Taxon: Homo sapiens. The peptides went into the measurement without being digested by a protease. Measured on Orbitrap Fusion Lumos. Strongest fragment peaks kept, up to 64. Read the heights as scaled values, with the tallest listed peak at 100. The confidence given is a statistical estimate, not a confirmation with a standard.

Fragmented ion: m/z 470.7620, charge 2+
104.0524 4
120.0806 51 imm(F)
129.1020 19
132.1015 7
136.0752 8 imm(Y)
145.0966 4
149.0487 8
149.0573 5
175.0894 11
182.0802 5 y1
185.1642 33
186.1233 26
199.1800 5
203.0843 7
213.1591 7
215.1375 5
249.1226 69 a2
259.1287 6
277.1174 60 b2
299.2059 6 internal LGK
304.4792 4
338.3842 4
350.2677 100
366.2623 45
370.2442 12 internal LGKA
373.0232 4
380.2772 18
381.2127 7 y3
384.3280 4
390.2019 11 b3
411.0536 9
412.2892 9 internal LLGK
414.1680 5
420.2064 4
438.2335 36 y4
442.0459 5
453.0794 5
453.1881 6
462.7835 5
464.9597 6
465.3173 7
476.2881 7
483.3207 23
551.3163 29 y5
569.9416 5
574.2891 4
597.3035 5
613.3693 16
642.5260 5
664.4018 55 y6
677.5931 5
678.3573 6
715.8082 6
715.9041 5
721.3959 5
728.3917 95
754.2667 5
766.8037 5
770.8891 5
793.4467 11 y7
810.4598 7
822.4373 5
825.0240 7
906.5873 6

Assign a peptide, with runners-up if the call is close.
  FELLGKAY (99%)

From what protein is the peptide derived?
Eukaryotic translation initiation factor 3 subunit C-like protein (EIF3CL, B5ME19), residues 83 to 90 (other genes whose proteins hold it: 1).